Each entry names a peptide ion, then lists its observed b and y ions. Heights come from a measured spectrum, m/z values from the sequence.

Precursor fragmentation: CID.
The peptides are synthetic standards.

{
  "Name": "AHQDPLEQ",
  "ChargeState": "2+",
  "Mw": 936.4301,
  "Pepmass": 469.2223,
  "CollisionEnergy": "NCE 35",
  "x": [147.076,209.103,276.119,331.666,337.162,396.188,433.704,452.189,486.256,601.283,662.326,729.341,791.368],
  "intensity": [0.24,0.02,0.13,0.02,0.02,0.09,0.02,0.30,0.12,0.01,0.47,0.02,1.00],
  "annotation": ["y1","b2","y2","b6(2+)","b3","b7(2+)","y7(2+)","b4","y4","y5","b6","y6","b7"]
}

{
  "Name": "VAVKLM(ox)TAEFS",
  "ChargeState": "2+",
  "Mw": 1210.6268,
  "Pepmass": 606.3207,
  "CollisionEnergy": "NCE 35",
  "x": [253.118,270.181,382.161,398.276,415.744,453.198,471.734,480.265,511.360,521.268,553.799,554.246,556.786,658.396,701.281,759.443,814.365,830.480,942.460,959.523,1041.529,1106.591,1112.566],
  "intensity": [0.28,0.09,0.11,0.07,0.07,0.11,0.13,0.37,0.17,0.20,0.78,0.85,0.17,0.35,0.15,0.22,0.20,0.48,0.70,1.00,0.13,0.02,0.04],
  "annotation": ["y2","b3","y3","b4","b8(2+)","y4","y8(2+)","b9(2+)","b5","y9(2+)","b10(2+)","y5","y10(2+)","b6","y6","b7","y7","b8","y8","b9","y9","b10","y10"]
}

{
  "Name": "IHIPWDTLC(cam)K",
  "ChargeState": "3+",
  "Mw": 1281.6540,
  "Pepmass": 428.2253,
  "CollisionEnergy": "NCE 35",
  "x": [251.150,261.141,307.143,318.655,324.187,364.234,381.700,411.694,420.228,521.275,568.781,636.302,647.366,762.393],
  "intensity": [0.23,0.38,0.08,0.15,0.69,0.08,1.00,0.08,0.31,0.54,0.15,0.31,0.15,0.15],
  "annotation": ["b2","y4(2+)","y2","y5(2+)","b5(2+)","b3","b6(2+)","y6(2+)","y3","y4","b9(2+)","y5","b5","b6"]
}

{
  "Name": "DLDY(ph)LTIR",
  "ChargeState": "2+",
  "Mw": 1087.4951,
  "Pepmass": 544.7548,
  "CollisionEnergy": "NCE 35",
  "x": [175.119,229.118,251.671,288.203,344.145,373.186,389.251,430.699,487.241,502.335,587.175,700.259,745.364,801.307,860.391,914.391],
  "intensity": [0.10,0.18,0.01,0.11,0.07,0.04,0.07,0.63,0.12,0.13,0.04,0.06,0.18,0.11,1.00,0.09],
  "annotation": ["y1","b2","y4(2+)","y2","b3","y5(2+)","y3","y6(2+)","y7(2+)","y4","b4","b5","y5","b6","y6","b7"]
}

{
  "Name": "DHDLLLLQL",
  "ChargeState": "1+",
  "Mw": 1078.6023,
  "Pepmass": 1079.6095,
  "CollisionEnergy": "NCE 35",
  "x": [368.120,481.204,594.288,599.413,707.372,712.497,820.456,948.515,964.583],
  "intensity": [0.04,0.12,0.29,0.05,0.64,0.04,1.00,0.79,0.03],
  "annotation": ["b3","b4","b5","y5","b6","y6","b7","b8","y8"]
}

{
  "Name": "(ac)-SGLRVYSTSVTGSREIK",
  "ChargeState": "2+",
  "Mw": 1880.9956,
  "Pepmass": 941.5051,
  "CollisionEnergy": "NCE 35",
  "x": [300.155,389.239,453.738,456.257,488.775,497.254,539.299,545.341,546.788,555.325,582.815,597.312,632.373,689.394,718.388,747.389,790.442,791.931,805.420,811.910,848.473,868.452,876.984,889.510,906.468,976.542,993.500,1077.590,1092.568,1164.622,1193.616,1250.638,1327.685,1337.670,1426.754],
  "intensity": [0.03,0.01,0.10,0.16,0.02,0.03,0.06,0.02,0.02,0.06,0.02,0.08,0.03,0.11,0.12,0.44,0.11,0.12,0.06,0.71,0.07,1.00,0.04,0.07,0.10,0.11,0.06,0.08,0.16,0.13,0.14,0.05,0.14,0.05,0.13],
  "annotation": ["b3","y3","b8(2+)","b4","y9(2+)","b9(2+)","y10(2+)","y4","b10(2+)","b5","y11(2+)","b11(2+)","y5","y6","b6","b14(2+)","y7","y14(2+)","b7","b15(2+)","y15(2+)","b16(2+)","y16(2+)","y8","b8","y9","b9","y10","b10","y11","b11","b12","y12","b13","y13"]
}

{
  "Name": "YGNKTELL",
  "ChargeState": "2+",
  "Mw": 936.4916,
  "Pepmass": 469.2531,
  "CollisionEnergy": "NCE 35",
  "x": [221.092,245.186,282.642,335.135,347.164,374.229,387.721,403.706,463.230,564.278,603.371,693.320,717.414,774.436,806.404],
  "intensity": [0.10,0.20,0.02,0.06,0.03,0.02,0.02,0.55,0.05,0.05,0.08,0.40,0.20,0.12,1.00],
  "annotation": ["b2","y2","b5(2+)","b3","b6(2+)","y3","y7(2+)","b7(2+)","b4","b5","y5","b6","y6","y7","b7"]
}

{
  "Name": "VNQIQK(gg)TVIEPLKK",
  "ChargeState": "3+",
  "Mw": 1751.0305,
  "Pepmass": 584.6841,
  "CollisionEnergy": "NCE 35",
  "x": [214.119,243.176,275.208,342.177,364.239,388.292,413.773,455.261,463.756,464.297,485.345,513.291,569.833,614.387,634.354,649.396,682.880,705.938,727.471,739.422,769.967,803.470,825.458,826.540,926.505,927.587,1025.574,1138.658],
  "intensity": [0.12,0.10,0.02,0.18,0.07,0.01,0.04,0.20,0.02,0.11,0.34,0.11,0.10,0.17,0.02,0.14,0.04,0.60,0.79,0.06,1.00,0.47,0.04,0.31,0.03,0.06,0.03,0.02],
  "annotation": ["b2","y4(2+)","y2","b3","y6(2+)","y3","y7(2+)","b4","b7(2+)","y8(2+)","y4","b8(2+)","b9(2+)","y5","b10(2+)","y10(2+)","b11(2+)","y11(2+)","y6","b12(2+)","y12(2+)","b13(2+)","b6","y7","b7","y8","b8","b9"]
}

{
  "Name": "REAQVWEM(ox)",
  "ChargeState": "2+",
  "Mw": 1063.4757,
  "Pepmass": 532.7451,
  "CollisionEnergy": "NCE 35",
  "x": [166.053,295.096,385.701,450.222,481.175,584.315,708.302,899.437],
  "intensity": [0.20,0.06,0.04,0.35,1.00,0.20,0.06,0.31],
  "annotation": ["y1","y2","b6(2+)","b7(2+)","y3","b5","y5","b7"]
}